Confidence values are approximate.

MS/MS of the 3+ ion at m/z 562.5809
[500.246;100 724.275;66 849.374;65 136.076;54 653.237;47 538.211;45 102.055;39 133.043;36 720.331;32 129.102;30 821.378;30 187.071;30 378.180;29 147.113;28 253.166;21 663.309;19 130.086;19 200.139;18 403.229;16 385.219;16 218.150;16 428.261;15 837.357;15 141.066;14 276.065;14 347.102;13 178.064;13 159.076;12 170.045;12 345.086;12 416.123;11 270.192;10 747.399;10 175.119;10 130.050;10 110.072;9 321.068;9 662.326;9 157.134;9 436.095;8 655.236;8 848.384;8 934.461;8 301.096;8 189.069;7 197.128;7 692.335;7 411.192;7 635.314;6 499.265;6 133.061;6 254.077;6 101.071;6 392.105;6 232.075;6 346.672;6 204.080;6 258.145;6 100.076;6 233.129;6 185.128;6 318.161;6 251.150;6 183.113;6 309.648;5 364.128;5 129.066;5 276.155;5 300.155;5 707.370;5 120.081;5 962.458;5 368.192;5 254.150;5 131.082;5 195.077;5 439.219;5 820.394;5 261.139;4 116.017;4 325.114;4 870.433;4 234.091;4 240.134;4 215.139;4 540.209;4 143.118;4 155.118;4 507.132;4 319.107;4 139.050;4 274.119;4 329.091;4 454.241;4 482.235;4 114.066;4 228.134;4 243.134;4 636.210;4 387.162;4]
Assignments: y1 = 147.113 | y2 = 218.150 | y3 = 378.180 | y4 = 538.211 | y5 = 653.237 | y6 = 724.275 | y7 = 837.357 | b2 = 270.192 | b3 = 385.219 | b4 = 500.246 | b5 = 663.309 | b6 = 720.331 | b7 = 849.374 | b8 = 962.458 | y1-H2O = 129.102 | y1-NH3 = 130.086 | y2-H2O = 200.139 | y5-NH3 = 636.210 | b2-NH3 = 253.166 | b3-NH3 = 368.192 | b4-H2O = 482.235 | a5 = 635.314 | a6 = 692.335 | a7 = 821.378 | a8 = 934.461 | int LA-CO = 157.134 | int GE-CO = 159.076 | int LA = 185.128 | int GE = 187.071 | int C[+57.0215]A-CO = 204.080 | int EL-CO = 215.139 | int C[+57.0215]A = 232.075 | int EL = 243.134 | int DC[+57.0215] = 276.065 | int GEL = 300.155 | int C[+57.0215]C[+57.0215] = 321.068 | int ADC[+57.0215] = 347.102 | int RDN[+0.9840] = 387.162 | int C[+57.0215]C[+57.0215]A = 392.105 | int DC[+57.0215]C[+57.0215] = 436.095 | int ADC[+57.0215]C[+57.0215] = 507.132 | immonium E = 102.055 | immonium C(cam) = 133.043 | immonium Y = 136.076
Call: LRDN[+0.9840]YGELADC[+57.0215]C[+57.0215]AK
Probability correct: 99%
Molecular formula: C68H108N20O26S2 | Calculated monoisotopic mass: 1684.7185 Da | Precursor mass error: +1.4 ppm | Intensity explained: 71% | Backbone bonds with an ion: 12 of 13 | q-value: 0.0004 | Protein match: Albumin (Alb, P02770) | Position in protein: 104-117 | Observed mass: 1684.721 Da | Residues the ladder does not order: L1-R2

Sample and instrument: The sample was sourced from Rattus norvegicus. Peptides were generated by digestion with trypsin.